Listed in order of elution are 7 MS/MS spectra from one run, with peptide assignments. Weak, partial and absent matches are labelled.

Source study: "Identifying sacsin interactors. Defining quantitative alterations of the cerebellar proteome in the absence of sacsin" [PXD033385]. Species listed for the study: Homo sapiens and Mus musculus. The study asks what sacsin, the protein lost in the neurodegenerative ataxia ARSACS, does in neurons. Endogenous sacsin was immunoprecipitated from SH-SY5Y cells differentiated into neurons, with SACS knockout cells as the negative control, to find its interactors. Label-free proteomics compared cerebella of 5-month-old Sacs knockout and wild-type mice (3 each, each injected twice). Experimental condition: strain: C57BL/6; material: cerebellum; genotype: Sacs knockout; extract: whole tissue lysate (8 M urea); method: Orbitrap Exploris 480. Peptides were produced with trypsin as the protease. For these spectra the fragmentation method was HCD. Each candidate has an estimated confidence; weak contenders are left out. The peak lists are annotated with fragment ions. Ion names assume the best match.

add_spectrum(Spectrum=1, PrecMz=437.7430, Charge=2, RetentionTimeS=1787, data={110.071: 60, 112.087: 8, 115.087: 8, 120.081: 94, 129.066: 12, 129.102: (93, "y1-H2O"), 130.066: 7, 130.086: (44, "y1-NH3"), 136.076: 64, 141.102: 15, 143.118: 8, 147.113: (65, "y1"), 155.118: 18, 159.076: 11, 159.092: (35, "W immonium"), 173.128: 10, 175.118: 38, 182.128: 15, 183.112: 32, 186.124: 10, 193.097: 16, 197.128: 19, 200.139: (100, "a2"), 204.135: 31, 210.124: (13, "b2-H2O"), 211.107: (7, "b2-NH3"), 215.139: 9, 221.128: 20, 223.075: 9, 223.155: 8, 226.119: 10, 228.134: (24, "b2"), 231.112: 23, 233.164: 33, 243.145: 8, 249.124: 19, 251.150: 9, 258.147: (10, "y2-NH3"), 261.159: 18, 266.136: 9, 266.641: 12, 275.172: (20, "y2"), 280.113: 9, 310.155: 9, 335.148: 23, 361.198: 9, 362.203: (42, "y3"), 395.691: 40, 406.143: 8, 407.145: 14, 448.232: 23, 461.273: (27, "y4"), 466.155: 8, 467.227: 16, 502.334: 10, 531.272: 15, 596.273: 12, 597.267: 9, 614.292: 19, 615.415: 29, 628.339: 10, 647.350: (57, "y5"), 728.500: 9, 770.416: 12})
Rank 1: NLWVSQK
Certainty: good, 90%
Bond coverage: 5 of 6

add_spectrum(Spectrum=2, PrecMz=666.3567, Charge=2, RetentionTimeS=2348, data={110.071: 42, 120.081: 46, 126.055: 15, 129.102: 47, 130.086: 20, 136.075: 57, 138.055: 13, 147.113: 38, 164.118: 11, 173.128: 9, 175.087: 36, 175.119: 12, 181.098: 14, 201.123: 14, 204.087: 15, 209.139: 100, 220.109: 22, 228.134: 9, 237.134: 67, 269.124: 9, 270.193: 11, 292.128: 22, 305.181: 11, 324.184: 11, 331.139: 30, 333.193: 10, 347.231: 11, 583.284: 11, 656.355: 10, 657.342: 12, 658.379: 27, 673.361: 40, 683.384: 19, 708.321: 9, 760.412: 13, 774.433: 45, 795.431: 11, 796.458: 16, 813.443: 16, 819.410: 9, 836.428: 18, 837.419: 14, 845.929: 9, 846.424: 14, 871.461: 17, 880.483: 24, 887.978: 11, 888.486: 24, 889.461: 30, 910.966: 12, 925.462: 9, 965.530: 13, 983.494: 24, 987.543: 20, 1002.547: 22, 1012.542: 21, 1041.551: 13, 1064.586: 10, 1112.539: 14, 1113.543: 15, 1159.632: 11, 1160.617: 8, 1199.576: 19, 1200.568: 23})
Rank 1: unknown
Several fragments fit a peptide of similar m/z: RIPQSTLSEFYPRDSAK, charge 3, m/z 665.68; its peaks: y1 (147.113), b2 (270.193), y3 (305.181), y6 (673.361), b6 (683.384), y7 (836.428), y8 (983.494), b9 (1012.542), y9 (1112.539), y10 (1199.576)

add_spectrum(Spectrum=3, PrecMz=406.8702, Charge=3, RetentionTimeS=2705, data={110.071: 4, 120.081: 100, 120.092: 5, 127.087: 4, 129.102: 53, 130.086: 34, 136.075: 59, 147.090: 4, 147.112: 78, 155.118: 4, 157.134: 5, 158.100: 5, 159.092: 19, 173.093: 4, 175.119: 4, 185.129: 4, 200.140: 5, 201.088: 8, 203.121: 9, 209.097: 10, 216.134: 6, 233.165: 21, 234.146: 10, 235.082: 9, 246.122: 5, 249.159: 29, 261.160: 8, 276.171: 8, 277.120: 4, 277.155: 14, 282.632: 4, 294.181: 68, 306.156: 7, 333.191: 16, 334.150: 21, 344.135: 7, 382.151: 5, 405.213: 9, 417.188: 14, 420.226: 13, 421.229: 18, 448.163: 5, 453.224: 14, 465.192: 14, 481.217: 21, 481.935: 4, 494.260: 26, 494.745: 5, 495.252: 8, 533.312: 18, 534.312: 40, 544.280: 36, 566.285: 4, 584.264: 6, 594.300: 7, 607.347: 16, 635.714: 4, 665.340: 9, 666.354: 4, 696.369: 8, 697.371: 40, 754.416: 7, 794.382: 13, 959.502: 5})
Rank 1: no confident match

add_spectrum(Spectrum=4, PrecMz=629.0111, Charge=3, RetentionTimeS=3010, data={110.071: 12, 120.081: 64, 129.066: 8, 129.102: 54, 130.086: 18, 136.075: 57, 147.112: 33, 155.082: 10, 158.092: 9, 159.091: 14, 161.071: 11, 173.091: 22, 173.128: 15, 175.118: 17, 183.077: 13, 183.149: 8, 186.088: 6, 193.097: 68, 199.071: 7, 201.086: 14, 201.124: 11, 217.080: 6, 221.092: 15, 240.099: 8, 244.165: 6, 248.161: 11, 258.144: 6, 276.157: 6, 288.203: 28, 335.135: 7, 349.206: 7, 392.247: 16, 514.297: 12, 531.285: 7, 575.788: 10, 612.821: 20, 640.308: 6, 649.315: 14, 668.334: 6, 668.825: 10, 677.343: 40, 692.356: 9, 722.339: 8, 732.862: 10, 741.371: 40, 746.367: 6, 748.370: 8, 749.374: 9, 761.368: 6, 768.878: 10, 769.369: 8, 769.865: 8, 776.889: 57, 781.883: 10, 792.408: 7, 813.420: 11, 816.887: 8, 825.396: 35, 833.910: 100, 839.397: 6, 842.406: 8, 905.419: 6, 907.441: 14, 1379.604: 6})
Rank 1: unassigned

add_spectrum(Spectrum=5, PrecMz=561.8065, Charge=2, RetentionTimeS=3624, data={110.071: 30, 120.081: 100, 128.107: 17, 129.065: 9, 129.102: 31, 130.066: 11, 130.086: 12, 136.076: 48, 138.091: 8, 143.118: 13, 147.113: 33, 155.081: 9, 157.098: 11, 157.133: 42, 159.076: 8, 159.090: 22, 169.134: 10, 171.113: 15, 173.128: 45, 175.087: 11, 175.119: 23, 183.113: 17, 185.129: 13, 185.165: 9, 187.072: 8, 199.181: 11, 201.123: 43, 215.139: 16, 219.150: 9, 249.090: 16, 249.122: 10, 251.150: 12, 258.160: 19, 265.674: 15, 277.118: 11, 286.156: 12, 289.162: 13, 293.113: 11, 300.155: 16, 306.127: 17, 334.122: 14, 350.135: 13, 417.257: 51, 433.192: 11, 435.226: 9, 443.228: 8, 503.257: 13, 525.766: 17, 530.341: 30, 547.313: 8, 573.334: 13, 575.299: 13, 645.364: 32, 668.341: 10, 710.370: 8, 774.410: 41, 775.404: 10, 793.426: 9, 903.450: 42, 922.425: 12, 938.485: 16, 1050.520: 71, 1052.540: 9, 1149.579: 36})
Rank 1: none found
Several fragments fit a peptide of similar m/z: VTM(ox)WVFEEDIGGRK, charge 3, m/z 561.61; its peaks: y1 (147.113), b2 (201.123), y4 (417.257), y5 (530.341), y6 (645.364), y7 (774.410), y8 (903.450), y9 (1050.520)

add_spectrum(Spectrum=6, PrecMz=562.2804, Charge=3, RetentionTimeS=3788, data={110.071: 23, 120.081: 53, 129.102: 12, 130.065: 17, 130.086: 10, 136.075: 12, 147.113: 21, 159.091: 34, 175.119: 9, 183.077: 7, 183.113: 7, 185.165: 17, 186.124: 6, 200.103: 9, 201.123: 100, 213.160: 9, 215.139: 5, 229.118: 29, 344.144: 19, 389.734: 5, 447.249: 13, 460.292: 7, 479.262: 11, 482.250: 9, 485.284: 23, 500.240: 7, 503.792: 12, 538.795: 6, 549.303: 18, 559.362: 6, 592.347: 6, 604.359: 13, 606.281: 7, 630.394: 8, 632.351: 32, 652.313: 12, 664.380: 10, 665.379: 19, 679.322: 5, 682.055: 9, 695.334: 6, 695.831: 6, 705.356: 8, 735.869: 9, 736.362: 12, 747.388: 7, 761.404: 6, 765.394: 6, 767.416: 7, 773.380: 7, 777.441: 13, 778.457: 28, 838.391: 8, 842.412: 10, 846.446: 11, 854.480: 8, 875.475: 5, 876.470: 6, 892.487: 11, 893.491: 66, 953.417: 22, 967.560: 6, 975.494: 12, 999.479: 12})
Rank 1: unassigned

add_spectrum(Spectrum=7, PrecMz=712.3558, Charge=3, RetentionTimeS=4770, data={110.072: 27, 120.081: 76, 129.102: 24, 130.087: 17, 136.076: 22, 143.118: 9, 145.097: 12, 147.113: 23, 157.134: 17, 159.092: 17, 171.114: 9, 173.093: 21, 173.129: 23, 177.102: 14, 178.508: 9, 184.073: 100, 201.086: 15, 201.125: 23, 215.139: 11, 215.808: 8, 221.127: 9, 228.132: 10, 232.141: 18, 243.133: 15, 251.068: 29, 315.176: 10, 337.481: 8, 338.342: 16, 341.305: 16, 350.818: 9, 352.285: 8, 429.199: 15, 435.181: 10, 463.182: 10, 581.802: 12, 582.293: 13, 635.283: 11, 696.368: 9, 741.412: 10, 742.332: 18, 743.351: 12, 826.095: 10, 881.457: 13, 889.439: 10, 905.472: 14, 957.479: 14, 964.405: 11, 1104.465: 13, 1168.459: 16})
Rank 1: not identified